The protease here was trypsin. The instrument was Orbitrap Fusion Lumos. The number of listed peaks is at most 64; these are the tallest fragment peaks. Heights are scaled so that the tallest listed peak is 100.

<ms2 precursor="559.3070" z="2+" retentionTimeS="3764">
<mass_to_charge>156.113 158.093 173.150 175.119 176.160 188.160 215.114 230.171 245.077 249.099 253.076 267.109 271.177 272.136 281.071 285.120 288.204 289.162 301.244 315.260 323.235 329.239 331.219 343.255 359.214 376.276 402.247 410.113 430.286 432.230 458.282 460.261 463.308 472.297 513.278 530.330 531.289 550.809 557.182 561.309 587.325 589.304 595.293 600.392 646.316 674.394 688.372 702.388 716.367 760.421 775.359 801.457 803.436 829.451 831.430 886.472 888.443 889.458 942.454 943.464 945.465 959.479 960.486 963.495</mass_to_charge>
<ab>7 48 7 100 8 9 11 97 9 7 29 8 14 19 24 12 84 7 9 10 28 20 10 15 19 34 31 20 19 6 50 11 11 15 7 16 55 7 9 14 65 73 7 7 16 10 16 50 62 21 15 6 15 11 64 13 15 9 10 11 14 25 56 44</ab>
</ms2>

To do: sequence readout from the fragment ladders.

A neutral mass of 1116.599 Da follows from the precursor at m/z 559.3070 with charge 2+.

For the y series, read from the C-terminus and start from water plus a proton (19.018):
y1 175.119: +156.101 = R
y 289.162: +114.043 = perhaps N, or G + G
y 402.247: +113.085 = L/I
y 531.289: +129.042 = E
y 646.316: +115.027 = D
y 775.359: +129.043 = E
Difference between MH+ and the last y ion: 342.25 = L/I with the terminal +229.16

With a proton (1.007) as the starting point, the b ladder from the N-terminus reads:
b1 343.255: +342.248 = L/I with the terminal +229.16
b2 472.297: +129.042 = E
b3 587.325: +115.028 = D
b4 716.367: +129.042 = E
b5 829.451: +113.084 = L/I
b6 886.472: +57.021 = G
Gap from the last b ion to MH+ - H2O: 213.12 = a gap (could be G + R, or N + V, in either order)

Across the two ladders, b 886.472 to the complement of y 175.119: 57.02 = G

Matched peptide: (tmt)-LEDELGGR. Calculated mass: 1116.598 Da. The mass differences alone cannot distinguish L from I.

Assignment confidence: 0.98
Identified fragments:
y1+ 175.119
whole tag 230.171
b3+ 587.325
b4+ 716.367
y5+ 531.289
y1-NH3+ 158.093
y4+ 402.247
y3-NH3+ 272.136
a4+ 688.372
y6+ 646.316
b1+ 343.255
y7+ 775.359
b2+ 472.297
b6+ 886.472
y2-NH3+ 215.114
b5+ 829.451
a1+ 315.260
y5-H2O+ 513.278
y3+ 289.162
a5+ 801.457
Likely co-fragmented peptide: (tmt)-ETELELR (2+), giving y2+ 288.204, b2+ 460.261, y4+ 530.330, b3+ 589.304, b4+ 702.388, y6+ 760.421, b5+ 831.430